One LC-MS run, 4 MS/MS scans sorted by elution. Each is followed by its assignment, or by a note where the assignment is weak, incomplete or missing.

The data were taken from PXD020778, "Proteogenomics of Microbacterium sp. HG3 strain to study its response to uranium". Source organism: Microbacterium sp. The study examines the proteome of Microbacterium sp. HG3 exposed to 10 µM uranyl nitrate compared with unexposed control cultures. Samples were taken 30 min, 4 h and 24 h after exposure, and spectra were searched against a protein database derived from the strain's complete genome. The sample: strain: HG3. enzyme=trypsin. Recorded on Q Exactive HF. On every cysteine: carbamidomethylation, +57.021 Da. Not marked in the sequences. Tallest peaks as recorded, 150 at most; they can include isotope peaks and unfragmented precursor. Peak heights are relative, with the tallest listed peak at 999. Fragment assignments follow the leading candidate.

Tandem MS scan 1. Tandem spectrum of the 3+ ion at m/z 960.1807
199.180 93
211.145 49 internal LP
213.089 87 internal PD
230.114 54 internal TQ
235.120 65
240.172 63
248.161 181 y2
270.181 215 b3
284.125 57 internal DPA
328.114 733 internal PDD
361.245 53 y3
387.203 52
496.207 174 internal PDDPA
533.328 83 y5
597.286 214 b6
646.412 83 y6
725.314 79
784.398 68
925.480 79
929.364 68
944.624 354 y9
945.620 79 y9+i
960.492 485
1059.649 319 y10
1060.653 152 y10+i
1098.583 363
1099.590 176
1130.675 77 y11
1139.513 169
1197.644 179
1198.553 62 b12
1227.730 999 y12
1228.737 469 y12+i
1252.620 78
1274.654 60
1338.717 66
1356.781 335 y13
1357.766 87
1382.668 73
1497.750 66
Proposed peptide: VGLPDDPATQM[+15.9949]GPIIEPAN[+0.9840]GKLLTALTK selected as M+1
Assignment confidence: probable, 90%
Mods: oxidation on M11 and deamidation on N19
Molecular formula: C127H213N31O42S
Bond coverage: 12 of 27

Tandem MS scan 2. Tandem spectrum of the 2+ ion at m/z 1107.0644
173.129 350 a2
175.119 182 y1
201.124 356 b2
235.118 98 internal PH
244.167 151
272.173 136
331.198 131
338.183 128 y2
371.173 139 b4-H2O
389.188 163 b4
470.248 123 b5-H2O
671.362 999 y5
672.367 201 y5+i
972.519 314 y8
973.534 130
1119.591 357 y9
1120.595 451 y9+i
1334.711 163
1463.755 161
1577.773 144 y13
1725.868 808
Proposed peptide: TVMGVFDETLFTTVPHVYR selected as M+1
Assignment confidence: probable, 90%
Mods: none
Molecular formula: C102H154N24O29S
Bond coverage: 8 of 18
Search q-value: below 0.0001

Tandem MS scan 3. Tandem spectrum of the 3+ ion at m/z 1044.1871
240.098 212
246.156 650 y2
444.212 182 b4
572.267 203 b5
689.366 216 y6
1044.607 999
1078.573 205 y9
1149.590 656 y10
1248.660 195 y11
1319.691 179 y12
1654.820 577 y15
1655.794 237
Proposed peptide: VSEQQVTEYLQAVGDYAVAFEIAEKDAR selected as M+1
Assignment confidence: probable, 90%
Mods: none
Molecular formula: C138H213N35O48
Bond coverage: 9 of 27
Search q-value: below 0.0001

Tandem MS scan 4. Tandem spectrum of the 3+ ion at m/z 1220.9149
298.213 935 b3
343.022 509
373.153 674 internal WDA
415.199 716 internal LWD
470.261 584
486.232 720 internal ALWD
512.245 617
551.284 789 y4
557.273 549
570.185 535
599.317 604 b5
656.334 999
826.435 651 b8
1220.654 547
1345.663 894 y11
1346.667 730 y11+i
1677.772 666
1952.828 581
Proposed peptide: LALWDAVGIENAAQAALCDTDDYREGFAAFQEK selected as M+2
Assignment confidence: possible, 55%
Lower-ranked matches: something else (possible, 45%)